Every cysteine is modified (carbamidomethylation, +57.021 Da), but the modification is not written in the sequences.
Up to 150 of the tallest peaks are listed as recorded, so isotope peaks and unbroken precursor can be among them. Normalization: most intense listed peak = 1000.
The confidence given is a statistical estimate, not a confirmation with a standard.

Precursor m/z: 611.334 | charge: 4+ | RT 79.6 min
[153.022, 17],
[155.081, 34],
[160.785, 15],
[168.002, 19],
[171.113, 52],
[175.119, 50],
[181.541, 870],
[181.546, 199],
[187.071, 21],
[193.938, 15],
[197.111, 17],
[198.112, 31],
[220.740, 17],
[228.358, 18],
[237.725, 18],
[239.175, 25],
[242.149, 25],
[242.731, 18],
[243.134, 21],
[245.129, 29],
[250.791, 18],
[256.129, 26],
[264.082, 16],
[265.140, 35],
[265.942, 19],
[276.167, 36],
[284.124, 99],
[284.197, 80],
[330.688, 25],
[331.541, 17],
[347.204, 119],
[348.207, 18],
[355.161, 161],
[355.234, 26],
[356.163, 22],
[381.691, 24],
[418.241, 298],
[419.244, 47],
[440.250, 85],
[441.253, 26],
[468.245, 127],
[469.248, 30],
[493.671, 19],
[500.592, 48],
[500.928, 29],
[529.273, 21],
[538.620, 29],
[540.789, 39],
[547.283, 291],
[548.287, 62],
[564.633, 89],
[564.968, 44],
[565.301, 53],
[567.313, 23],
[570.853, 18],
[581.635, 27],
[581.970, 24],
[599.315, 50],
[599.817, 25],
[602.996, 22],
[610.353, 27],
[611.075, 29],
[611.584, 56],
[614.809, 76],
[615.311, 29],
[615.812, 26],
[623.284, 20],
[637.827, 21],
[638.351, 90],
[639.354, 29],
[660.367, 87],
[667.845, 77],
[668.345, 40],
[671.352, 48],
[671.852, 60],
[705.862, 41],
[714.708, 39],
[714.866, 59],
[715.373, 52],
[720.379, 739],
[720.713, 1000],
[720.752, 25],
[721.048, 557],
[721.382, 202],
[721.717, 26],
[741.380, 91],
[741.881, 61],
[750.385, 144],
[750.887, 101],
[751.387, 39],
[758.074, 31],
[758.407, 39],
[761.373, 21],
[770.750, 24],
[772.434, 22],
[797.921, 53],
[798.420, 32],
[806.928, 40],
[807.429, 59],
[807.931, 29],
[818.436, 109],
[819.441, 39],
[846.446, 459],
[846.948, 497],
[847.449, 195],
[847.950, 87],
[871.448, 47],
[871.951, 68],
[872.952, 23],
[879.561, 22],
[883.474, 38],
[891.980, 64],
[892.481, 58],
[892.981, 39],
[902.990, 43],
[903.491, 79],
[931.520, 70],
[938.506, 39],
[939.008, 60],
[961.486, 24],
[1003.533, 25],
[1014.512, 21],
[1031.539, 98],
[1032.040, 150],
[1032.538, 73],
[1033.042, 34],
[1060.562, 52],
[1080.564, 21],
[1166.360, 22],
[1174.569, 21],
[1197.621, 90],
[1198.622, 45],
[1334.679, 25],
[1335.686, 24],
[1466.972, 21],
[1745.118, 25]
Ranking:
1. LGIPGEALPFIHHELSALEAATR [99%]
PTMs: none | Theoretical neutral mass: 2441.3067 Da | Share of listed intensity explained: 68% | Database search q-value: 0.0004 | Protein: Oxidative stress-induced growth inhibitor 1 (OSGIN1, Q9UJX0) | Protein positions: 255-277 | Protein's organism: Homo sapiens | Measured neutral mass: 2441.307 Da | Residues whose order the peaks leave open: L1-G2, G5-E6, F10-I11, S16-A17
Fragment annotation: 720.713 y(20) 3+ 13C, 720.379 y(20) 3+, 721.048 y(20) 3+ 13C2, 846.948 y(15) 2+ 13C, 846.446 y(15) 2+, 418.241 y(4), 547.283 y(5), 721.382 y(20) 3+ 13C3, 847.449 y(15) 2+ 13C2, 355.161 int. PGEA, 1032.040 y(19) 2+ 13C, 468.245 int. PGEAL, 347.204 y(3), 818.436 y(8), 284.124 int. PGE, 1031.539 y(19) 2+, 638.351 b(7), 1197.621 y(11), 564.633 y(15) 3+, 847.950 y(15) 2+ 13C3, 660.367 y(6), 284.197 b(3), 903.491 y(16) 2+ 13C, 667.845 y(12) 2+, 1032.538 y(19) 2+ 13C2, 931.520 y(9), 891.980 b(17) 2+, 548.287 y(5) 13C, 939.008 y(17) 2+ 13C, 892.481 b(17) 2+ 13C, 565.301 int. PGEALP, 797.921 y(14) 2+, 1060.562 y(10), 171.113 b(2), 599.315 y(11) 2+, 175.119 y(1), 419.244 y(4) 13C, 1198.622 y(11) 13C, 564.968 y(15) 3+ 13C, 902.990 y(16) 2+, 668.345 y(12) 2+ 13C, 938.506 y(17) 2+, 758.407 y(21) 3+ 13C, 892.981 b(17) 2+ 13C2, 819.441 y(8) 13C, 276.167 y(2), 265.140 y(5)-H2O 2+, 1033.042 y(19) 2+ 13C3, 155.081 int. PG, 798.420 y(14) 2+ 13C, 758.074 y(21) 3+, 469.248 int. PGEAL 13C, 639.354 b(7) 13C, 245.129 int. PF, 610.353 a(7), 330.688 y(6) 2+, 599.817 y(11) 2+ 13C, 1334.679 y(12), 1335.686 y(12) 13C, 567.313 b(6), 356.163 int. PGEA 13C, 243.134 int. EL, 187.071 int. GE, 761.373 int. PFIHHE, 529.273 y(5)-H2O, 348.207 y(3) 13C

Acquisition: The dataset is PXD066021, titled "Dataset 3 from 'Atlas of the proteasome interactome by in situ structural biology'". The specimen is from Homo sapiens. The sample: strain: HCT116; material: cells; genotype: RPN11 biotin-TEV tagged knock-in; treatment: in situ SDA UV crosslinking. Proteins were proteolysed with trypsin. The instrument in this experiment was Orbitrap Eclipse.